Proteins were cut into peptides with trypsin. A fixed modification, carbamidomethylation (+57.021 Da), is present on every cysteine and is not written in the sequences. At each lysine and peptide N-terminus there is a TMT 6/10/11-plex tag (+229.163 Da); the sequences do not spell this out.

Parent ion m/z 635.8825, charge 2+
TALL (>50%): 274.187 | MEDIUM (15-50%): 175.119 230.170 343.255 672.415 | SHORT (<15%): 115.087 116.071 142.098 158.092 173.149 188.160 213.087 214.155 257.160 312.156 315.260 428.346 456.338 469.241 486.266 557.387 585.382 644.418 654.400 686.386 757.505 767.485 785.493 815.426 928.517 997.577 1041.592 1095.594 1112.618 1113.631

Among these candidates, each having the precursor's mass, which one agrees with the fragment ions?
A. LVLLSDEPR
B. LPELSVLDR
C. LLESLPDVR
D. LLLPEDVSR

C (LLESLPDVR).

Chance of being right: 99%
Fragment ions: {"158.092": "y1-NH3", "175.119": "y1", "213.087": "int(PD)", "230.170": "whole tag", "257.160": "y2-NH3", "274.187": "y2", "312.156": "int(PDV)", "315.260": "a1", "343.255": "b1", "428.346": "a2", "456.338": "b2", "469.241": "y4-NH3", "486.266": "y4", "557.387": "a3", "585.382": "b3", "644.418": "a4", "654.400": "b4-H2O", "672.415": "b4", "686.386": "y6", "757.505": "a5", "767.485": "b5-H2O", "785.493": "b5", "815.426": "y7", "928.517": "y8", "997.577": "b7"}